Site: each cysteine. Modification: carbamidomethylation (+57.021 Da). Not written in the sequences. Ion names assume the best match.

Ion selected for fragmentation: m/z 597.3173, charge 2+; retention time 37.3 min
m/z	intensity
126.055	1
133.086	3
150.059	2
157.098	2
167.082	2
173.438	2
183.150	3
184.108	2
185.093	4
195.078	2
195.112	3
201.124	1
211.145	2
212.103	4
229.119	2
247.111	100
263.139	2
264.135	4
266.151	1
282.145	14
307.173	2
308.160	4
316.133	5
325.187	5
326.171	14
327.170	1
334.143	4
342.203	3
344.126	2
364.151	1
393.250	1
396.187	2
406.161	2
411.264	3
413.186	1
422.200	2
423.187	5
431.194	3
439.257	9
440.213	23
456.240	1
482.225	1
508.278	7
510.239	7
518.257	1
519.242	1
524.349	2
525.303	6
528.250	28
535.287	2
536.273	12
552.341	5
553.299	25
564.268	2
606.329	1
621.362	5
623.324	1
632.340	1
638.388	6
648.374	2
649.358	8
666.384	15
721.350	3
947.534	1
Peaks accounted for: y2+ (247.111), y5+ (528.250), b5+ (553.299), b4+ (440.213), b6+ (666.384), int. PLD (326.171), int. PPS (282.145), b5-NH3+ (536.273), int. PLDL (439.257), b6-NH3+ (649.358), y5-H2O+ (510.239), a6+ (638.388), a5+ (525.303), y3-H2O+ (316.133), b3+ (325.187), int. PLDLL (552.341), b4-NH3+ (423.187), int. PS (185.093), y3+ (334.143), b2+ (212.103), b3-NH3+ (308.160), int. PPS-H2O (264.135), int. PL-CO (183.150), int. PP (195.112), y4+ (431.194), int. LDL (342.203), int. PS-CO (157.098), int. PL (211.145), b2-NH3+ (195.078), a2+ (184.108), b6-H2O+ (648.374), b3-H2O+ (307.173), y1+ (150.059), int. LD (229.119), int. PS-H2O (167.082), b5-H2O+ (535.287), b4-H2O+ (422.200), y4-H2O+ (413.186), y6-H2O+ (623.324), int. LD-CO (201.124)
Matches:
1. NPLDLLPPSPM (very strong)
Mods: none; Elemental formula: C54H88N12O16S; Calculated mass: 1192.6162 Da; Error: +3.2 ppm; Matched intensity: 88%; Bonds covered: 9 of 10; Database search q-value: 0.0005

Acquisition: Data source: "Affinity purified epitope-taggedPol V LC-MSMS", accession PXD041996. The sample analysed here came from Arabidopsis thaliana. The sample: strain: T87 cell line; material: cultured cells; genotype: stably expressing 3xFLAG-10xHis-NRPE1 and GFP; extract: anti-FLAG affinity purified Pol V complex; medium: JPL3 medium. Proteins were digested with trypsin. These are HCD spectra acquired on Q Exactive.